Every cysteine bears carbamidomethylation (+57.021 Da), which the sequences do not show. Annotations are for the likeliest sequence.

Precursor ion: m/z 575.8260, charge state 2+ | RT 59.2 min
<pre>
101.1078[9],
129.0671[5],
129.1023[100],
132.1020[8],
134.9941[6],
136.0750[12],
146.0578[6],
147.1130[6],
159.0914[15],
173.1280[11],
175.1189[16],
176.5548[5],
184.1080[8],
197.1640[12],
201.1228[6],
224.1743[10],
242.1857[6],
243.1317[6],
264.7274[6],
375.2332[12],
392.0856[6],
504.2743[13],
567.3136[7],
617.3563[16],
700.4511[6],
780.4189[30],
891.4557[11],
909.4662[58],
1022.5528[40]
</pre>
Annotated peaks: 909.4662 -> y7, 1022.5528 -> y8, 780.4189 -> y6, 617.3563 -> y5, 175.1189 -> y1, 504.2743 -> y4, 136.0750 -> imm. Y, 375.2332 -> y3, 173.1280 -> internal-LS-CO, 891.4557 -> y7-H2O, 224.1743 -> b2-H2O, 101.1078 -> a1, 567.3136 -> precursor-NH3^2, 201.1228 -> internal-LS, 243.1317 -> internal-LE, 242.1857 -> b2
Candidates, best first: {"KLEYLELSR": "confident"}
PTMs: none
Chemical formula: C52H87N13O16
Matched intensity: 58%
Cleavages seen: 7 of 8
Order not shown by the fragments: L7-S8

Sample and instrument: Organisms in this study: Physcomitrium patens and Arabidopsis thaliana. Proteolysis: trypsin. Data acquired on Q Exactive.